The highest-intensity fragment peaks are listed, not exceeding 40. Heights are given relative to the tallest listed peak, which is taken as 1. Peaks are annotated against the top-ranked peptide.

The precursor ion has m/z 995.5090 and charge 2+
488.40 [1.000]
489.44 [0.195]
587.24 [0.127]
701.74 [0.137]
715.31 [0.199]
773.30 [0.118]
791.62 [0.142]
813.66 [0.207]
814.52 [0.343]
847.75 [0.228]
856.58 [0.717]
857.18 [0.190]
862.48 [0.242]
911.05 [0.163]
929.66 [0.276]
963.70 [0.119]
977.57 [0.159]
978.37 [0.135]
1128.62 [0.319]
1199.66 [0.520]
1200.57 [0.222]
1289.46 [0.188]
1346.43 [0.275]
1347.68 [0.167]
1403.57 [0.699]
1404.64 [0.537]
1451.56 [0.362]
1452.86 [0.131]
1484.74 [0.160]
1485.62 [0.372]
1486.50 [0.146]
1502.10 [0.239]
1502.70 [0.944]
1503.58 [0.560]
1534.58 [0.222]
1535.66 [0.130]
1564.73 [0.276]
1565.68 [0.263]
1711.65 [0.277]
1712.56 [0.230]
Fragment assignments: 488.40 (y4), 489.44 (y4 13C), 587.24 (b6 or y5), 773.30 (b8-H2O), 814.52 (y7), 862.48 (b9), 929.66 (y8), 1128.62 (y10), 1199.66 (y11), 1200.57 (y11 13C), 1289.46 (b13), 1403.57 (y13 or b14), 1484.74 (b15-H2O), 1485.62 (b15-NH3), 1486.50 (b15-NH3 13C), 1502.70 (b15), 1503.58 (b15 13C), 1534.58 (y14), 1535.66 (y14 13C)
Best match: IGGPMMGFAQADLNVPMLK
Confidence: 99%
Molecular formula: C88H144N22O24S3 | Precursor error: +7.5 ppm | Observed mass: 1989.003 Da | Order not shown by the fragments: I1-M5, M6-F8, Q10-A11, N14-V15, P16-K19

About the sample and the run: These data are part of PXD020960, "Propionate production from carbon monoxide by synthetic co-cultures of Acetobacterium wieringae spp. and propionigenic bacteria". Species listed for the study: Acetobacterium wieringae and Anaerotignum neopropionicum DSM 3847. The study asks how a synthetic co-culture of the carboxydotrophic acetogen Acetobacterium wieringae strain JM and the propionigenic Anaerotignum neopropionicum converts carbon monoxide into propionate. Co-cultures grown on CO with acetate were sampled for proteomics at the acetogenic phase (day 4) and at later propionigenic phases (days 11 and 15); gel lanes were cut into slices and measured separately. Digested with trypsin. The instrument in this experiment was LTQ Orbitrap; ions were fragmented by CID. MS2 resolution: low (0.5 m/z tolerance).